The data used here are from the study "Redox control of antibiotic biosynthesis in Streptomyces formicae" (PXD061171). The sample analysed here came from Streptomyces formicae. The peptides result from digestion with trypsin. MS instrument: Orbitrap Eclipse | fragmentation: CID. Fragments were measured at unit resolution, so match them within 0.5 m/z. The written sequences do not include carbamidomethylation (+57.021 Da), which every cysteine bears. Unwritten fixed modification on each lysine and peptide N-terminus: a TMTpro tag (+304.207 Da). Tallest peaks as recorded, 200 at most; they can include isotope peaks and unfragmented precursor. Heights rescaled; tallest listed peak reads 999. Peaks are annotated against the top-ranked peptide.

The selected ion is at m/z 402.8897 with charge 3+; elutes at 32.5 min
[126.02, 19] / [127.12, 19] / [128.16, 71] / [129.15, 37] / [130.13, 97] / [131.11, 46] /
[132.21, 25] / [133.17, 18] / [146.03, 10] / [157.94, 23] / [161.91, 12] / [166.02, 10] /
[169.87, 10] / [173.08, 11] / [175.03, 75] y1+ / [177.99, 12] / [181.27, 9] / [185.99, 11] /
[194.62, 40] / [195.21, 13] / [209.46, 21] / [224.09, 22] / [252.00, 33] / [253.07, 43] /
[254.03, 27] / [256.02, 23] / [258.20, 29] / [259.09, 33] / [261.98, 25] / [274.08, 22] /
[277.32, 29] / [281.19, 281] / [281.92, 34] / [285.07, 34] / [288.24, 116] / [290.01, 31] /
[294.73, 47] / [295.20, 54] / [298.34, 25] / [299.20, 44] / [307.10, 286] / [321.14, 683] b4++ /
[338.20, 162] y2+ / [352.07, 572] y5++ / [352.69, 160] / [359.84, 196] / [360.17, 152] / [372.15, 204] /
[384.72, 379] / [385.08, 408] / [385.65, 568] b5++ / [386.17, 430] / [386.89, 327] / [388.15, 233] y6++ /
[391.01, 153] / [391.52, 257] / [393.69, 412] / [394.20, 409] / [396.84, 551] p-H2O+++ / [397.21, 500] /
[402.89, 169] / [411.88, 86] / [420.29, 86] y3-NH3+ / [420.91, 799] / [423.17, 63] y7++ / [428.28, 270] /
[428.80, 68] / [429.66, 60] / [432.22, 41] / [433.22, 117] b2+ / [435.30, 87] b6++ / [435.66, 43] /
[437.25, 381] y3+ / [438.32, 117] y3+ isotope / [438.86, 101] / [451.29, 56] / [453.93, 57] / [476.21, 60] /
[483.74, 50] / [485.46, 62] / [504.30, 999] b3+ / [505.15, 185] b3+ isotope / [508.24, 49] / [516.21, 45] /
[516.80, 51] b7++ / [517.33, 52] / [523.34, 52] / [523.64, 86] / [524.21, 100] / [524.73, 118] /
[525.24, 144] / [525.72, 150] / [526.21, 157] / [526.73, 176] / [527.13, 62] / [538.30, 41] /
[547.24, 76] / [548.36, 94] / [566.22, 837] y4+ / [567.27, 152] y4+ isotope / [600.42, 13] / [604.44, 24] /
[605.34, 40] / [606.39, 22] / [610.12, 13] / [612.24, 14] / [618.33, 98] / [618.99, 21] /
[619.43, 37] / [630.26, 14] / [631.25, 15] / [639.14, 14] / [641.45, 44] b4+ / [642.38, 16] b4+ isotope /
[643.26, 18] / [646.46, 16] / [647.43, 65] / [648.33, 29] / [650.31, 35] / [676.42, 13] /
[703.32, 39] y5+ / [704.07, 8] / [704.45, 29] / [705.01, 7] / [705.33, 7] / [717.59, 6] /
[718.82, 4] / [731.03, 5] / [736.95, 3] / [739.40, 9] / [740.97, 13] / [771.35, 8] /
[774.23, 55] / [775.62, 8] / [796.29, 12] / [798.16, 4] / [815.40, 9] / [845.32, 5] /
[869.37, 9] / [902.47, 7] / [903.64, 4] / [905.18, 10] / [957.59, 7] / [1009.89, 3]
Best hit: GAAHEVYR (confidence 0.99)
Modified residues: only the fixed ones
Calculated monoisotopic mass: 1205.6478 Da
Precursor error: -0.4 ppm
Explained intensity: 38%
Backbone bonds with an ion: 7 of 7
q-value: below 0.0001
Species: Streptomyces formicae
Order not fixed by the main ion series: none